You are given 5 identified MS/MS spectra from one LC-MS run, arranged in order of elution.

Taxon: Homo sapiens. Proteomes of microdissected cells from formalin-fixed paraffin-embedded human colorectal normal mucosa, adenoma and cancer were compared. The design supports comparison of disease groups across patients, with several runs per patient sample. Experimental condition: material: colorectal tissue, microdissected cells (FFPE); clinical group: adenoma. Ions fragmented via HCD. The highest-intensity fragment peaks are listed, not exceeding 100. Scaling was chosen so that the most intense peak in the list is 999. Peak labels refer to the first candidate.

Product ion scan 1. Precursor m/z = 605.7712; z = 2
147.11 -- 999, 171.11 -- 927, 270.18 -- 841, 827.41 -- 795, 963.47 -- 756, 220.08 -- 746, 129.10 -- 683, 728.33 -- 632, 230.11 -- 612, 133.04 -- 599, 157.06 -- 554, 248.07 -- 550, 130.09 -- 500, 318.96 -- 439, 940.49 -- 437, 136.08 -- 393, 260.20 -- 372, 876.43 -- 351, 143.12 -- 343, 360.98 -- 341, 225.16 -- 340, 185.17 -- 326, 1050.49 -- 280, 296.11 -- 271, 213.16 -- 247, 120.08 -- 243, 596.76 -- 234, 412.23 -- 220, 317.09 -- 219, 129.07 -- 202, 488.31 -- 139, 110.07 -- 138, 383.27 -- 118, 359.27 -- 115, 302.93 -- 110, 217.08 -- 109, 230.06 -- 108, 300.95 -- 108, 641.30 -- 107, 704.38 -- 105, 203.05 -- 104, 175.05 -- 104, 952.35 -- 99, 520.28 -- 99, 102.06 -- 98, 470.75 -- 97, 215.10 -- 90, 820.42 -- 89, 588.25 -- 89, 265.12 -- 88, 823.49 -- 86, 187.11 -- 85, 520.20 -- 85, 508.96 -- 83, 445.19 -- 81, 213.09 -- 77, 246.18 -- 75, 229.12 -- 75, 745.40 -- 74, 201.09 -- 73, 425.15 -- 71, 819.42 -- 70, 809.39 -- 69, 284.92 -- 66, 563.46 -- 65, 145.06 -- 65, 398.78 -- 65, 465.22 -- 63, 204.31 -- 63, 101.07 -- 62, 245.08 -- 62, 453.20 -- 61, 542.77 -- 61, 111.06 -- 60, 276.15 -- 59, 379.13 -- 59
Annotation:
- Imm-E, 102.06
- y1-H2O, 129.10
- y1-NH3, 130.09
- a1, 133.04
- y1, 147.11
- a2, 220.08
- b2-H2O, 230.06
- b2, 248.07
- y2, 260.20
- b3-H2O, 317.09
- y3, 359.27
- TDEV internal, 445.19
- y4, 488.31
- p-H2O²⁺, 596.76
- y6, 704.38
- y7, 819.42
- y8, 876.43
- y9, 963.47
- y10, 1050.49
Peptide matches:
#1 C(cam)SSGDTDEVLK (99%)

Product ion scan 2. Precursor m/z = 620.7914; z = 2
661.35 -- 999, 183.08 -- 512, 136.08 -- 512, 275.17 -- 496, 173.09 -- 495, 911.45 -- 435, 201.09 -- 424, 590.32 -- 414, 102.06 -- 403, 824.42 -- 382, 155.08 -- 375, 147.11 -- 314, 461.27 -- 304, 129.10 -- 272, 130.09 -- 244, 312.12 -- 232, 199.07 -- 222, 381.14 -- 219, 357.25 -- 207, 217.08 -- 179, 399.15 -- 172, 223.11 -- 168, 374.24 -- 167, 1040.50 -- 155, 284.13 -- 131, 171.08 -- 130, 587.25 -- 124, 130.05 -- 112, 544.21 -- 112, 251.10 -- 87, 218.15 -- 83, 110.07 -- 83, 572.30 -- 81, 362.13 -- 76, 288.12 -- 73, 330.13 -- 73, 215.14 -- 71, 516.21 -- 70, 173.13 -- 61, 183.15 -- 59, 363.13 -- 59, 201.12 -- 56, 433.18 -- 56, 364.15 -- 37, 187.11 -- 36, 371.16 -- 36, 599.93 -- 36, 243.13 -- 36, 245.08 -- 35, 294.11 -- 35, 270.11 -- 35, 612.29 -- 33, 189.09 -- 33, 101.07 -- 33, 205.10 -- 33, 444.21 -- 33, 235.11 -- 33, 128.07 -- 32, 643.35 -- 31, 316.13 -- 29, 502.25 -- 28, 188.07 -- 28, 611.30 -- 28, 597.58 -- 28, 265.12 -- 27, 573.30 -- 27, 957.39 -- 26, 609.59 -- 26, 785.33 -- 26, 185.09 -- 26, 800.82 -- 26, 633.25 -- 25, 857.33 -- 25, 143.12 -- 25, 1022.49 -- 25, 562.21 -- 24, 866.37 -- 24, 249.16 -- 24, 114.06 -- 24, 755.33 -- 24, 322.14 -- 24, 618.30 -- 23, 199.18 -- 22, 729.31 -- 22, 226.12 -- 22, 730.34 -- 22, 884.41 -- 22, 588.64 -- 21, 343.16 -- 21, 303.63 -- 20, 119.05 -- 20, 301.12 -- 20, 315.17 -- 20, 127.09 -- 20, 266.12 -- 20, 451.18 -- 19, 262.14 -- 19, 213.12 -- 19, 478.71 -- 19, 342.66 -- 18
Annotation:
- a1, 102.06
- y1-H2O, 129.10
- y1-NH3, 130.09
- Imm-Y, 136.08
- y1, 147.11
- a2, 173.09
- b2-H2O, 183.08
- SV internal, 187.11
- ES-CO internal, 189.09
- ES-H2O internal, 199.07
- b2, 201.09
- y2-NH3, 201.12
- ES internal, 217.08
- y2, 218.15
- SY-CO internal, 223.11
- YA internal, 235.11
- SY internal, 251.10
- AES-H2O internal, 270.11
- y3, 275.17
- AES internal, 288.12
- b3-H2O, 312.12
- SVGA internal, 315.17
- SYA internal, 322.14
- b3, 330.13
- YAE internal, 364.15
- y4, 374.24
- b4-H2O, 399.15
- AESY internal, 451.18
- y5, 461.27
- b5-H2O, 562.21
- y6-H2O, 572.30
- y6, 590.32
- b6-H2O, 633.25
- y7-H2O, 643.35
- y7, 661.35
- y8, 824.42
- y9, 911.45
- y10-H2O, 1022.49
- y10, 1040.50
Peptide matches:
#1 EAESYAESVGAK (99%)

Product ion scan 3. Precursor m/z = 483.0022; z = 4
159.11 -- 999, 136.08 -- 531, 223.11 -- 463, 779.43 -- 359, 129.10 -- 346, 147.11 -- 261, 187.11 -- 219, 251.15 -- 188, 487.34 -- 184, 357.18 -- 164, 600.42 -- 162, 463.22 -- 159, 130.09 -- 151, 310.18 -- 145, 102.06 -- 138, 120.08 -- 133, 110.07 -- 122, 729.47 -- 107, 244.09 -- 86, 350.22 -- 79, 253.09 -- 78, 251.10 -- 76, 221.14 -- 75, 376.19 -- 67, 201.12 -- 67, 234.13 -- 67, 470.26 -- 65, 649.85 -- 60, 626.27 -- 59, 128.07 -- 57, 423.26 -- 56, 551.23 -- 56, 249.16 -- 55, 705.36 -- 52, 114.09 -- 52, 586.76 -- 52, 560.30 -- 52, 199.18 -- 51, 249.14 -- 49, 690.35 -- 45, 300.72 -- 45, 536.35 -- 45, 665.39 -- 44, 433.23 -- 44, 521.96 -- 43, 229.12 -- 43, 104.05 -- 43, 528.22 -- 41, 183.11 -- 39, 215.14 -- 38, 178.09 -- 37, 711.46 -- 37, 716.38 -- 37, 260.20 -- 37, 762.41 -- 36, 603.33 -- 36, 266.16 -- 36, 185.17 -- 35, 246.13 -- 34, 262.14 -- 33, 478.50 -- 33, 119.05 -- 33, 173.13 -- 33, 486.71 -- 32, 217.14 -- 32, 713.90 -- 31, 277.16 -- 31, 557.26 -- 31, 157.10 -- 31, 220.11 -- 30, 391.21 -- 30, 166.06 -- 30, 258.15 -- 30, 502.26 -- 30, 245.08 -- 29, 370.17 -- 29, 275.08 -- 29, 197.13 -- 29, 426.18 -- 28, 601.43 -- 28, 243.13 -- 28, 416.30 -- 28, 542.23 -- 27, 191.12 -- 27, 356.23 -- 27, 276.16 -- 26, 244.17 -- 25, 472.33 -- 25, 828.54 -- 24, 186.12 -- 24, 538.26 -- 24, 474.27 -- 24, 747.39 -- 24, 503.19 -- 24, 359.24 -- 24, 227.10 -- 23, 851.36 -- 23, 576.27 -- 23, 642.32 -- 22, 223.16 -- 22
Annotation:
- Imm-E, 102.06
- Imm-H, 110.07
- y1-H2O, 129.10
- y1-NH3, 130.09
- Imm-Y, 136.08
- y1, 147.11
- a2, 223.11
- y4²⁺, 244.17
- b2, 251.10
- y2, 260.20
- y5²⁺, 300.72
- y6-H2O²⁺, 356.23
- y3, 416.30
- p-H2O⁴⁺, 478.50
- b8²⁺, 486.71
- y4, 487.34
- b4, 503.19
- y13³⁺, 521.96
- b9-H2O²⁺, 542.23
- b9²⁺, 551.23
- y14³⁺, 560.30
- y5, 600.42
- y11²⁺, 649.85
- y6-H2O, 711.46
- y12²⁺, 713.90
- y6, 729.47
- y7, 828.54
Peptide matches:
#1 SYDHKPEDEVELARIK (99%)

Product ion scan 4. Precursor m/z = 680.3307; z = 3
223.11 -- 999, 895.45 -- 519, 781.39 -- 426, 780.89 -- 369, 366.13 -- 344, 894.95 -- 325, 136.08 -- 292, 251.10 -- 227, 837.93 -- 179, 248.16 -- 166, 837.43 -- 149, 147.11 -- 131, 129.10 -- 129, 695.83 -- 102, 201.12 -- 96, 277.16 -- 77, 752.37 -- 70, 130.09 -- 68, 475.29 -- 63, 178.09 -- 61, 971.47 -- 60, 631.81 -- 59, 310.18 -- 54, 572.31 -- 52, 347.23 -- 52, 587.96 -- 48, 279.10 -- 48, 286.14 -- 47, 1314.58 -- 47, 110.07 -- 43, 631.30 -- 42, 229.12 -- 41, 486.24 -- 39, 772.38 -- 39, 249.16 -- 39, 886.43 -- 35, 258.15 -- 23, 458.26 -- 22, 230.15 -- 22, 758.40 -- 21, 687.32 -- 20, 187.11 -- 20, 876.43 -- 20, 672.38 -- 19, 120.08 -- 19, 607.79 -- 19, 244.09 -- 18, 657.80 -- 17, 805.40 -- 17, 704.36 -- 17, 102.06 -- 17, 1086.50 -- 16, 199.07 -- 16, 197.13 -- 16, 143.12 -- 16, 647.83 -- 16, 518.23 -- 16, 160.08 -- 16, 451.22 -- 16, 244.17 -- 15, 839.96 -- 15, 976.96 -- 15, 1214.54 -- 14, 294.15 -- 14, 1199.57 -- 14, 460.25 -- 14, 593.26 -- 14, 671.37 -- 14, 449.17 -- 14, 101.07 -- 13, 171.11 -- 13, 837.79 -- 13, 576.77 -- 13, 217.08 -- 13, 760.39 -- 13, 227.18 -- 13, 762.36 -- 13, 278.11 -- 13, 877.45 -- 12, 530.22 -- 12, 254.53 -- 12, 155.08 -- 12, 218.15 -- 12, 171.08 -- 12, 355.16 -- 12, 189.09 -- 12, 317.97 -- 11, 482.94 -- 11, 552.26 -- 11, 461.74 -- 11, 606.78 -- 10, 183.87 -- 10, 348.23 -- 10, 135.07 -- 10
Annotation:
- Imm-Q, 101.07
- Imm-E, 102.06
- y1-H2O, 129.10
- y1-NH3, 130.09
- Imm-Y, 136.08
- LG-CO internal, 143.12
- y1, 147.11
- LG internal, 171.11
- VT internal, 201.12
- a2, 223.11
- DL internal, 229.12
- y2-H2O, 230.15
- EN internal, 244.09
- y2, 248.16
- b2, 251.10
- YD internal, 279.10
- DLG internal, 286.14
- y3, 347.23
- b3, 366.13
- y4-NH3, 458.26
- y4, 475.29
- b5-H2O, 518.23
- y5-H2O, 572.31
- y11²⁺, 631.30
- y6-NH3, 687.32
- y12²⁺, 695.83
- y6, 704.36
- y13²⁺, 752.37
- y14-NH3²⁺, 772.38
- y14²⁺, 780.89
- y14²⁺ isotope, 781.39
- y7, 805.40
- y15²⁺, 837.43
- y15²⁺ isotope, 837.93
- y8, 876.43
- y16-NH3²⁺, 886.43
- y16²⁺, 894.95
- y16²⁺ isotope, 895.45
Peptide matches:
#1 SYDLGIENRDATNDQVTK (99%)

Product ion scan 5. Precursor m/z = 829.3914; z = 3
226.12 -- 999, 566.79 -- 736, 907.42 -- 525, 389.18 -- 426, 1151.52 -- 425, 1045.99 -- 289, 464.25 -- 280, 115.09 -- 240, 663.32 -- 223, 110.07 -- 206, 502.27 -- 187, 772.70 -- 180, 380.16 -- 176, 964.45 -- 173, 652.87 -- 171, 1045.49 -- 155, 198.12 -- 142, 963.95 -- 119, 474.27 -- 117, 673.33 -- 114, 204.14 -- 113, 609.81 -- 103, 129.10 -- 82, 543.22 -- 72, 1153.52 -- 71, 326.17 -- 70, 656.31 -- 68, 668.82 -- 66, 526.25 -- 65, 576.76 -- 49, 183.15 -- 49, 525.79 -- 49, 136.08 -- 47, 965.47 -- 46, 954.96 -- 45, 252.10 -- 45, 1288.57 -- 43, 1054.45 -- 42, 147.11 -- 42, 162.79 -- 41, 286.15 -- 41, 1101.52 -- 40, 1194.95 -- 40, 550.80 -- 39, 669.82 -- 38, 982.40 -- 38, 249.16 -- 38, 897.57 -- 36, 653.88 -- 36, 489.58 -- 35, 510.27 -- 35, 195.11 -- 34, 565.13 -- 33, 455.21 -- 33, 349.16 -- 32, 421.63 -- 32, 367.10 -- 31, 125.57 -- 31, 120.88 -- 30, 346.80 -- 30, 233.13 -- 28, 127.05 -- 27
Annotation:
- Imm-H, 110.07
- y1-H2O, 129.10
- Imm-Y, 136.08
- y1, 147.11
- y2, 204.14
- b3-NH3, 252.10
- PLD internal, 326.17
- b4-NH3, 380.16
- PQY internal, 389.18
- PLDE internal, 455.21
- y4, 464.25
- PQYL internal, 502.27
- PLDEA internal, 526.25
- b5-NH3, 543.22
- b6-NH3, 656.31
- PLDEAH internal, 663.32
- b6, 673.33
- y17²⁺, 907.42
- y18-H2O²⁺, 954.96
- y18²⁺, 963.95
- y18²⁺ isotope, 964.45
- y19²⁺, 1045.49
- y19²⁺ isotope, 1045.99
- y10, 1054.45
- y11, 1151.52
- y12, 1288.57
Peptide matches:
#1 GNPQYLPLDEAHPTGGC(cam)TNPYGK (90%)